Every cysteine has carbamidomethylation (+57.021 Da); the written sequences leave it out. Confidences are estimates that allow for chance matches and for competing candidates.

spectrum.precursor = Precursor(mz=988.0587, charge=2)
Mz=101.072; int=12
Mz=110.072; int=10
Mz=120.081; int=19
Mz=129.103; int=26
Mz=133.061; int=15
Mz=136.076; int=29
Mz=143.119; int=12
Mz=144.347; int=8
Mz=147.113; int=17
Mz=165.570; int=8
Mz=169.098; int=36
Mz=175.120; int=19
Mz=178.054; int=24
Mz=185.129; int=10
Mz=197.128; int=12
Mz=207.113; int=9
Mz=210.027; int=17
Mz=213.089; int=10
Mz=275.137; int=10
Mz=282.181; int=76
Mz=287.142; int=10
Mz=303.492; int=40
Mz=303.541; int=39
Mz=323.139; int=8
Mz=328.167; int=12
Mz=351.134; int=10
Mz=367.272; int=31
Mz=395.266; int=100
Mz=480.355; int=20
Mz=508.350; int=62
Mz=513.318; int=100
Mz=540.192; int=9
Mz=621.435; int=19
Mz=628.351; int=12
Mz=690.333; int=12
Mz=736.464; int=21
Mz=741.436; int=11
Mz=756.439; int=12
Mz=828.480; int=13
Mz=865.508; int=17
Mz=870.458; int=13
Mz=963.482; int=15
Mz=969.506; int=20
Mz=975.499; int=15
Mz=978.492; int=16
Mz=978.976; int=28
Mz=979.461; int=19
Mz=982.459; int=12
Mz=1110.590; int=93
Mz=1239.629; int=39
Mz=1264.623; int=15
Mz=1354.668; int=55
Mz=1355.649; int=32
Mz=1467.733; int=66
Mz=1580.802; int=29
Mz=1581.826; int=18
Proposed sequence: PALLILDEPTNGLDPAGIR
ID confidence: very high, 99%
Formula: C88H147N23O28
Error: +12.3 ppm
Share of listed intensity explained: 58%
Residues whose order the peaks leave open: P1-A2, P9-G12, P15-I18
Assignments: 395.266 b4, 513.318 y5, 1110.590 y11, 282.181 b3, 1467.733 y14, 508.350 b5, 1354.668 y13, 1239.629 y12, 169.098 b2, 367.272 a4, 1580.802 y15, 736.464 b7, 480.355 a5, 621.435 b6, 175.120 y1, 865.508 b8, 628.351 y6, 741.436 y7, 213.089 internal-DP, 185.129 internal-AL

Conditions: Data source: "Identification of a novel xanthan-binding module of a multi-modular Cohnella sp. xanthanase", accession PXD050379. Taxon: Cohnella sp. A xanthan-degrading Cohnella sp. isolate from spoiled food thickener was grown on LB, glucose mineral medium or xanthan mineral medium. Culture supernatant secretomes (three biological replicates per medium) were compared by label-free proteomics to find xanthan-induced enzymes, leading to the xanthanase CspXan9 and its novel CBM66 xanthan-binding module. Recorded for this sample: strain: 56 VKM B-36720; genome: JAZDQE000000000; material: culture supernatant (secretome); extract: in-gel tryptic digest. Protein digestion was performed with trypsin. Instrument and fragmentation method: Q Exactive HF, HCD.